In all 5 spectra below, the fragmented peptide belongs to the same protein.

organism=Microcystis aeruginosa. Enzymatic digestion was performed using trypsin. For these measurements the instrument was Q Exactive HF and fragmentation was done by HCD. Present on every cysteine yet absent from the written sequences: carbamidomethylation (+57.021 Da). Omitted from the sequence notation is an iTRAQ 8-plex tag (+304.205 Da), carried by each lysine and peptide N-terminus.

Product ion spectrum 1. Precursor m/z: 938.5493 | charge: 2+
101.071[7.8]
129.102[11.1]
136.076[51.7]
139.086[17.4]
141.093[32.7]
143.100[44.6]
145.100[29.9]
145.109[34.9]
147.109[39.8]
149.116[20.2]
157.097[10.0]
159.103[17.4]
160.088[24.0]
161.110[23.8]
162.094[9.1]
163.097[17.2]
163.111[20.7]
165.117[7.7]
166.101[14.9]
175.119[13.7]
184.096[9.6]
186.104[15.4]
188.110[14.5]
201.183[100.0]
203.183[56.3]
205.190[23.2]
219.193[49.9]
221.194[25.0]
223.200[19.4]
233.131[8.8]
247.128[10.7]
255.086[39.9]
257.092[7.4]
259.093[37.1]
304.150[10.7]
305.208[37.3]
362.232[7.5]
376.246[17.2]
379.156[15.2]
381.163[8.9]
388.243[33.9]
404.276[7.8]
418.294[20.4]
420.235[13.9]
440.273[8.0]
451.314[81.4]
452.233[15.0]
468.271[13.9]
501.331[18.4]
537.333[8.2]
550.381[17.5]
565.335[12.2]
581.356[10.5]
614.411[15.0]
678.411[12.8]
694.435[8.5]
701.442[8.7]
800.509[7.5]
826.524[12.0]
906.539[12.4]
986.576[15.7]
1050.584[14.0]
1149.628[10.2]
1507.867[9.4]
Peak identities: 451.314 [y1]; 550.381 [y2]; 826.524 [y4]; 565.335 [b2]; 678.411 [b3]; 1050.584 [b7]; 501.331 [b2-CH4SO]; 614.411 [b3-CH4SO]; 701.442 [b4-CH4SO]; 800.509 [b5-CH4SO]; 986.576 [b7-CH4SO]; 537.333 [a2]; 136.076 [immonium Y]; 305.208 [whole tag]
Peptide: M[+15.9949]LLSVADYLVK
Posterior probability: 90%

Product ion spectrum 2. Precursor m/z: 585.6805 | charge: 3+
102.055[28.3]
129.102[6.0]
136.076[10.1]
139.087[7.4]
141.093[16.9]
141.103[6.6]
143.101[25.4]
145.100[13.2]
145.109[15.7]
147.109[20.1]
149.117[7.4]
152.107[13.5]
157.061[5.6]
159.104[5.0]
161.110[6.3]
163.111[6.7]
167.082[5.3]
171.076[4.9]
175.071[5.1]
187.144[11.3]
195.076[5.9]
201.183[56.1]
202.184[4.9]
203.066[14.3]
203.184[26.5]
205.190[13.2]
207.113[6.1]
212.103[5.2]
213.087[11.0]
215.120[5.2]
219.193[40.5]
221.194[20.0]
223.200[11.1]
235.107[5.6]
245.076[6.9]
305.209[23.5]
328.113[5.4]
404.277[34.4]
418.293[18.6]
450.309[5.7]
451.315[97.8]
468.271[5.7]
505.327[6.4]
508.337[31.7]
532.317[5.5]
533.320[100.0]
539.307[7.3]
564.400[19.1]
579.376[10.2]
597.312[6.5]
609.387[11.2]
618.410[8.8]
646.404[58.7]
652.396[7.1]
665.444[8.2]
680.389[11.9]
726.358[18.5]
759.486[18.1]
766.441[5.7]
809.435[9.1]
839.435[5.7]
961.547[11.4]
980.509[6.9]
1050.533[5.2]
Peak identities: 451.315 [y1]; 564.400 [y2]; 665.444 [y3]; 404.277 [b1]; 533.320 [b2]; 646.404 [b3]; 759.486 [b4]; 961.547 [b6]; 505.327 [a2]; 618.410 [a3]; 102.055 [immonium E]; 305.209 [whole tag]
Peptide: VELISDETLK
Posterior probability: 99%

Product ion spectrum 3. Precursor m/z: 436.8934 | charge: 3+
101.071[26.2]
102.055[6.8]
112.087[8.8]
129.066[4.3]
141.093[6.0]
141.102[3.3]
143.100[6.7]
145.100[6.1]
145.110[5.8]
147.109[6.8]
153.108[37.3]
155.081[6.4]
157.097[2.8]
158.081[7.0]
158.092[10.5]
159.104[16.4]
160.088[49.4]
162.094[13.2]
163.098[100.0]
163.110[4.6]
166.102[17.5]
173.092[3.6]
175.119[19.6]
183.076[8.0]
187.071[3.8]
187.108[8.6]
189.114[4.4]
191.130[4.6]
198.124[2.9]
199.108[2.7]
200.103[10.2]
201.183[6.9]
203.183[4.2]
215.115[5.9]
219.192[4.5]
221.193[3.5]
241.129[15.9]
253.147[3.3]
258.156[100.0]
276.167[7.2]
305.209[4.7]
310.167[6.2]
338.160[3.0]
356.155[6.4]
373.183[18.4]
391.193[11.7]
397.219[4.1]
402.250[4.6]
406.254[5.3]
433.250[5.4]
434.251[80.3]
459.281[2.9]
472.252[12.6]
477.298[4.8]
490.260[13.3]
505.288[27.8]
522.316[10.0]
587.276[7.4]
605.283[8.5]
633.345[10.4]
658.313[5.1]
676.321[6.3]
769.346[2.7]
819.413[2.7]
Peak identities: 175.119 [y1]; 276.167 [y2]; 391.193 [y3]; 490.260 [y4]; 605.283 [y5]; 676.321 [y6]; 434.251 [b1]; 505.288 [b2]; 633.345 [b3]; 819.413 [b5]; 158.092 [y1-NH3]; 258.156 [y2-H2O]; 373.183 [y3-H2O]; 472.252 [y4-H2O]; 587.276 [y5-H2O]; 658.313 [y6-H2O]; 406.254 [a1]; 477.298 [a2]; 187.071 [internal AD]; 200.103 [internal AQ]; 101.071 [immonium Q]; 102.055 [immonium E]; 112.087 [immonium R-NH3]; 305.209 [whole tag]
Peptide: EAQADVDTR
Posterior probability: 99%

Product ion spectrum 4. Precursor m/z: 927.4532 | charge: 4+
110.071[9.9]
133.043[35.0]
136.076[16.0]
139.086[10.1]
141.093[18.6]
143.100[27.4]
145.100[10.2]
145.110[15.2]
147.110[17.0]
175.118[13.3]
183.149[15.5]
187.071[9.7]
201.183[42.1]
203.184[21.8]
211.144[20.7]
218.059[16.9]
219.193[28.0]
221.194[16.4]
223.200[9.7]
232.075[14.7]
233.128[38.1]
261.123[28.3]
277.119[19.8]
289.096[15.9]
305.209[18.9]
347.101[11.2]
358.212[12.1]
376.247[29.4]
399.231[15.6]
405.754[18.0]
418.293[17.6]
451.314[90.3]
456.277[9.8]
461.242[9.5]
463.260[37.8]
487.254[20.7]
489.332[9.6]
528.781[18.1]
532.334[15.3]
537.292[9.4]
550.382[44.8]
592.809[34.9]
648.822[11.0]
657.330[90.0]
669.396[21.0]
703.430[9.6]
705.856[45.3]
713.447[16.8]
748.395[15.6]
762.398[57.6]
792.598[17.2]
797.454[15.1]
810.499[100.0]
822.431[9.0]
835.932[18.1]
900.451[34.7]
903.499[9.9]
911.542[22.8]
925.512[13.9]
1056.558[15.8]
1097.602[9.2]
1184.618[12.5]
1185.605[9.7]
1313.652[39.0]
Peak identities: 451.314 [y1]; 550.382 [y2]; 713.447 [y3]; 810.499 [y4]; 405.754 [y4++]; 911.542 [y5]; 456.277 [y5++]; 1097.602 [y7]; 418.293 [b1]; 532.334 [b2]; 669.396 [b3]; 797.454 [b4]; 399.231 [b4++]; 925.512 [b5]; 463.260 [b5++]; 1056.558 [b6]; 528.781 [b6++]; 1184.618 [b7]; 592.809 [b7++]; 1313.652 [b8]; 657.330 [b8++]; 705.856 [b9++]; 762.398 [b10++]; 835.932 [b11++]; 900.451 [b12++]; 648.822 [b8-NH3++]; 183.149 [internal PL-CO]; 187.071 [internal GE]; 211.144 [internal PL]; 218.059 [internal GC]; 232.075 [internal AC]; 233.128 [internal PY-CO]; 261.123 [internal PY]; 277.119 [internal FE]; 289.096 [internal GAC]; 347.101 [internal CGE]; 358.212 [internal PLF]; 487.254 [internal EPLF]; 110.071 [immonium H]; 133.043 [immonium C(cam)]; 136.076 [immonium Y]; 305.209 [whole tag]
Peptide: INHQQMQEPLFEFSGACAGCGETPYVK
Posterior probability: 99%

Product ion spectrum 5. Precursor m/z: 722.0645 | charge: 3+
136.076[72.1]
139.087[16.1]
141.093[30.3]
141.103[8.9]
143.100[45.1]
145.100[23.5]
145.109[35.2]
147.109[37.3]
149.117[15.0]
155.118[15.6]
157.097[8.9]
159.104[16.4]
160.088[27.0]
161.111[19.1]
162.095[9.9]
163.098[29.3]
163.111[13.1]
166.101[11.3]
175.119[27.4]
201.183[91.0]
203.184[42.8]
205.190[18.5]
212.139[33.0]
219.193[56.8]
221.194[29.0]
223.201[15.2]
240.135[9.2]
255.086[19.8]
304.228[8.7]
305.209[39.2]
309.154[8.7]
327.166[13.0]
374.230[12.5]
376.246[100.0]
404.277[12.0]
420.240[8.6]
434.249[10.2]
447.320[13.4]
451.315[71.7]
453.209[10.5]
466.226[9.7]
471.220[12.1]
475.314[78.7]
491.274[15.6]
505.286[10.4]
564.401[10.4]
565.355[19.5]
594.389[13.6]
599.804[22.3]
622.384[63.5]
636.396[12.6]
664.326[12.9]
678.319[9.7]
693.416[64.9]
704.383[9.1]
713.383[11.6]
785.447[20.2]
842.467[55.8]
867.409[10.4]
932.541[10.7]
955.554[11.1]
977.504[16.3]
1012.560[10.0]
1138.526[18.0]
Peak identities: 451.315 [y1]; 565.355 [y2]; 636.396 [y3]; 693.416 [y4]; 376.246 [b1]; 475.314 [b2]; 622.384 [b3]; 785.447 [b4]; 842.467 [b5]; 955.554 [b6]; 1012.560 [b7]; 932.541 [y7-H2O]; 447.320 [a2]; 594.389 [a3]; 136.076 [immonium Y]; 305.209 [whole tag]
Peptide: AVFYGLGSDGTVGANK
Posterior probability: 99%

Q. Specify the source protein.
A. Pyruvate-flavodoxin oxidoreductase (MAE_38140, B0JPR2).

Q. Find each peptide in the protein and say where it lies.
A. VELISDETLK (184-193), AVFYGLGSDGTVGANK (422-437), INHQQMQEPLFEFSGACAGCGETPYVK (806-832), MLLSVADYLVK (955-965), EAQADVDTR (1160-1168).

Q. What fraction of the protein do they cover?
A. 73 of 1184 amino acid residues (6%).